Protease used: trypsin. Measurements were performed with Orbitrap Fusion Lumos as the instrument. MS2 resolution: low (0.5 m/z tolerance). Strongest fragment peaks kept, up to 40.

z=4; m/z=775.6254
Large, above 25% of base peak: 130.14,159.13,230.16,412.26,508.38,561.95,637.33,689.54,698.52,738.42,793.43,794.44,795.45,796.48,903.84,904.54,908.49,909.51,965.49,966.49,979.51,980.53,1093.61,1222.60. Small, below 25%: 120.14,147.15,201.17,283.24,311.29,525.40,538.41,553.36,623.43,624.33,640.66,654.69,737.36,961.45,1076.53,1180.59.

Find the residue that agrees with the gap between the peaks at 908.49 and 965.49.
The gap equals 57.00 and corresponds to glycine (G), which has a residue mass of 57.02.

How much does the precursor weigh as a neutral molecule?
The calculation (m/z − 1.00728) × 4 returns 3098.472 Da.

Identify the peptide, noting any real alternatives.
FDHHSIVGDNWSPSLNLSQGLGDDFTLK
How sure: almost certain

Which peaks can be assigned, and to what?
120.14	F immonium
130.14	y1-NH3
147.15	y1
159.13	W immonium
508.38	y4
561.95	b10 2+
623.43	y5
640.66	b17 3+
654.69	b11 2+
689.54	b12-H2O 2+
698.52	b12 2+
737.36	b6
738.42	y6
795.45	y7
796.48	y7 13C
903.84	b16 2+
908.49	y8
965.49	y9
966.49	y9 13C
980.53	a9 or y18-H2O 2+
1076.53	y10-NH3
1093.61	y10
1180.59	y11

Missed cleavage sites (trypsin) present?
It has none.